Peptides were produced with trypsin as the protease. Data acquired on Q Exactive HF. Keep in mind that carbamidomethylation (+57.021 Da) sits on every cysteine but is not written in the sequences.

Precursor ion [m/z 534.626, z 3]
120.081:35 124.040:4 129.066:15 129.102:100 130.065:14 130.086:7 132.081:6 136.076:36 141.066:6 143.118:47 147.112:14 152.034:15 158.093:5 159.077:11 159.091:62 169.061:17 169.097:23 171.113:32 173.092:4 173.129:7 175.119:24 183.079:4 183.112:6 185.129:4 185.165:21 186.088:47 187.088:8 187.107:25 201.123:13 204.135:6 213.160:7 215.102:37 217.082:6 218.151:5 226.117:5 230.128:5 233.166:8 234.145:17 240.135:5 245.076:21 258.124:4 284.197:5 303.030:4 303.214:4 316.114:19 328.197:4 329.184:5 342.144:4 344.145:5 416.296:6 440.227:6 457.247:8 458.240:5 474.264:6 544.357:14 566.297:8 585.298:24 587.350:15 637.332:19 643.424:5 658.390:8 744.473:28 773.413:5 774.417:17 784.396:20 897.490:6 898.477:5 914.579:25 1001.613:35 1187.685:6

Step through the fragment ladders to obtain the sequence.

The 3+ precursor ion, m/z 534.626, has neutral mass 1600.856 Da.

For the y series, read from the C-terminus and start from water plus a proton (19.018):
y1 175.119: +156.101 = R
y2 303.214: +128.095 = K
y3 416.296: +113.082 = L/I
y4 544.357: +128.061 = Q
y5 643.424: +99.067 = V
y6 744.473: +101.049 = T
y8 914.579: +170.106 = tentatively A + V, or G + L/I, order unknown
y9 1001.613: +87.034 = S
y10 1187.685: +186.072 = W
Step from the final y ion to the whole peptide (MH+): 414.18 = an open gap

b ions in order from the N-terminus, measured from a proton (1.007):
b2 215.102: +214.095 = tentatively D + V, order unknown
b3 344.145: +129.043 = E

Joining the ladders at b 344.145 and y 1187.685: 71.04 = A

What the steps support is <214.095>EAWS<170.106>TVQLKR; they leave the rest open. L = Leu or Ile.

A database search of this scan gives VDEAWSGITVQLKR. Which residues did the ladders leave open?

The gap of 214.095 is VD, calculated 214.095.
The gap of 170.106 is GI, calculated 170.106.
The peptide's calculated mass is 1600.857 Da.

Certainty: 0.99
Peak annotations:
y1-NH3 158.093
imm(W) 159.091
y1 175.119
a2 187.107
b2 215.102
y2 303.214
internal DEA 316.114
internal TVQ 329.184
b3 344.145
y3 416.296
y4 544.357
y5 643.424
y6 744.473
y8 914.579
y9 1001.613
y10 1187.685
Probable co-eluting peptide: AVIFATGGFGK (2+), giving y1 147.112, b2 171.113, y2 204.135, b3 284.197, y6 566.297, y7 637.332, y8 784.396